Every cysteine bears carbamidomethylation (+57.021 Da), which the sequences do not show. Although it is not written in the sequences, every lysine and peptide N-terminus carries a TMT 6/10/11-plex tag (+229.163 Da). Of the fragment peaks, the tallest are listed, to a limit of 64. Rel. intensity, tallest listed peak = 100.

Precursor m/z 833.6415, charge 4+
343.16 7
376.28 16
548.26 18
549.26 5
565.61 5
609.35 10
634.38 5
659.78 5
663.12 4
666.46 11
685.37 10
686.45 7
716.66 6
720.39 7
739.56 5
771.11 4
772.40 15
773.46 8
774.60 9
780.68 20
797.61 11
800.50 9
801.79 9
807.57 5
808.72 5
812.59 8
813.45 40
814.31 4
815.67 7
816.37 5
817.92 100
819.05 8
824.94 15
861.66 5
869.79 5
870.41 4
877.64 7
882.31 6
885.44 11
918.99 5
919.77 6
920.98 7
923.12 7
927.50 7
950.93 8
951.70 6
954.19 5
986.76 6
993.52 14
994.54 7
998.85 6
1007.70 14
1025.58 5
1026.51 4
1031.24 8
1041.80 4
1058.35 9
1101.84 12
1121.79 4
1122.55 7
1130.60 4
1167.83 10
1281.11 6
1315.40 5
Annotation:
- y1 +K, 376.28
- y3 +GD, 548.26
- y4 +H, 685.37
- y5 +S, 772.40
- y6 +L, 885.44
- y9²⁺ +CCI, 659.78
- y13²⁺, 927.50
- y15²⁺ +NM[+15.9949], 1058.35
- y16²⁺ +S, 1101.84
- y17³⁺ +H, 780.68
- b3 +IYQ, 634.38
- b6 +LMD, 993.52
- b7 +H, 1130.60
- b8²⁺ +S, 609.35
- b9²⁺ +N, 666.46
- b11²⁺ +M[+15.9949]D, 797.61
- b13²⁺ +CF, 950.93
- b14²⁺ +I, 1007.70
- b16²⁺ +CC, 1167.83
- y3 iso1, 549.26
- y5 iso1, 773.46
- b6 iso1, 994.54
Peptide: IYQLMDHSNM[+15.9949]DCFICCILSHGDK, 99%
Molecular formula: C136[13C]8H225N35[15N]2O43S5
Theoretical neutral mass: 3330.5370 Da
Matched intensity: 37%
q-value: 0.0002
Source protein: Caspase-8 (CASP8, Q14790)

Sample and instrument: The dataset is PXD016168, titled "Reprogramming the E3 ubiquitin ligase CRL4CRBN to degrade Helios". The sample is from Homo sapiens. Experimental condition: run type: fraction series; strain: Jurkat; material: cells; health: T-cell acute lymphoblastic leukemia cell line; time: 4 hours; tmt channels: vehicle (DMSO) x3, ALV1 1 µM, ALV2 1 µM; fraction: 1. The protease here was trypsin. Fragmentation by CID; spectra measured on Orbitrap Fusion Lumos. Fragment masses are of low resolution, good to about 0.5 m/z.